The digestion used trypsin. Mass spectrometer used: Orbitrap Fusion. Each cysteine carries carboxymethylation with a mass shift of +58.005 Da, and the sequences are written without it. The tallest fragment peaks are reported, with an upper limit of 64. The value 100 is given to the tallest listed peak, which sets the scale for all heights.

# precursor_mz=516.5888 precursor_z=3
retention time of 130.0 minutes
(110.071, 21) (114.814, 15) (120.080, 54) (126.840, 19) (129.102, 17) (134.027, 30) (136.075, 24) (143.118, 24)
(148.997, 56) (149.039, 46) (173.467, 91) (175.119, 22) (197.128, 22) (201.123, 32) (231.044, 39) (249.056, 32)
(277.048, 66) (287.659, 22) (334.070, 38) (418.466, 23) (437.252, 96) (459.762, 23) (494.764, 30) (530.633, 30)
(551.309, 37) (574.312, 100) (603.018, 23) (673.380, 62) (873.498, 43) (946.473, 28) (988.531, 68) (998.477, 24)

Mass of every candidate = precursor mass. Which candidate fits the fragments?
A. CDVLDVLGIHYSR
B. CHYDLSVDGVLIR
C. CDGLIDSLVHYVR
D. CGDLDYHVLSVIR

Candidate C. How many b and y ions does each candidate match? 2 for A, 1 for B, 11 for C and 3 for D.

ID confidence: 0.99
Peaks accounted for: 175.119 [y1], 437.252 [y3], 574.312 [y4], 287.659 [y4++], 673.380 [y5], 873.498 [y7], 988.531 [y8], 494.764 [y8++], 551.309 [y9++], 277.048 [b2], 334.070 [b3], 134.027 [a1], 249.056 [a2], 201.123 [internal-SL], 110.071 [imm. H], 136.075 [imm. Y]